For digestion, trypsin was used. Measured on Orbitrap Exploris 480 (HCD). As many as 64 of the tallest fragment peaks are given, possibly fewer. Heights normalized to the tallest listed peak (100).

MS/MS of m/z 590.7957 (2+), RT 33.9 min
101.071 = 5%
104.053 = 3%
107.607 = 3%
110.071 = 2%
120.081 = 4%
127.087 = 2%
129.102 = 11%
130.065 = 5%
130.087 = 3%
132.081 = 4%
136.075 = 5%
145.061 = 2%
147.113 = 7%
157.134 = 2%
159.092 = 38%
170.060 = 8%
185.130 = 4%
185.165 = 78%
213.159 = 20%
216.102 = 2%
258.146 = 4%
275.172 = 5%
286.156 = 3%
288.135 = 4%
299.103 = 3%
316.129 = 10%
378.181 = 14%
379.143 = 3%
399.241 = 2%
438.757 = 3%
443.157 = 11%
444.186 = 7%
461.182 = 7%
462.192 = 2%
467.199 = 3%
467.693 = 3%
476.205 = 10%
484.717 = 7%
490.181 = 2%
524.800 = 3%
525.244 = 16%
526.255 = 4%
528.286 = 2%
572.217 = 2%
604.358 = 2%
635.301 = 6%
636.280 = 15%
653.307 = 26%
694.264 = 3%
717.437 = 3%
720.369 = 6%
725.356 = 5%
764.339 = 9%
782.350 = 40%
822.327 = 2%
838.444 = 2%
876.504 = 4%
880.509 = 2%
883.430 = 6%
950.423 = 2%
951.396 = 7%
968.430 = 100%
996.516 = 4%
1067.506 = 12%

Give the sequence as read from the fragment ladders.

The precursor, m/z 590.7957 with charge state 2+, has neutral mass 1179.577 Da.

y series, read from the C-terminus, starting from water plus a proton (19.018):
y1 147.113: +128.095 = K
y2 275.172: +128.059 = Q
y3 378.181: +103.009 = C
y4 525.244: +147.063 = F
y5 653.307: +128.063 = Q
y6 782.350: +129.043 = E
y7 968.430: +186.080 = W
y8 1067.506: +99.076 = V
From the last y ion to the intact peptide (MH+): 113.08 = L/I

b ions, from the N-terminus, starting at a proton (1.007):
b2 213.159: +212.152 = possibly L/I + V (order not shown)
b3 399.241: +186.082 = W
b4 528.286: +129.045 = E

matched_peptide = LVWEQFCQK; calculated_mass = 1179.575 Da. Note that the steps do not separate L from I.

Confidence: high, 99%
Annotation:
- y7, 968.430
- a2, 185.165
- y6, 782.350
- Imm-W, 159.092
- y5, 653.307
- b2, 213.159
- y4, 525.244
- y5-NH3, 636.280
- y3, 378.181
- y8, 1067.506
- y1-H2O, 129.102
- y7-NH3²⁺, 476.205
- internal WE, 316.129
- y6-H2O, 764.339
- y7²⁺, 484.717
- internal WEQ, 444.186
- y7-NH3, 951.396
- y1, 147.113
- y2, 275.172
- Imm-Q, 101.071
- y2-NH3, 258.146
- Imm-F, 120.081
- internal WE-CO, 288.135
- internal QFC, 379.143
- internal VW, 286.156
- y1-NH3, 130.087
- y7-H2O, 950.423
- b4, 528.286
- b3, 399.241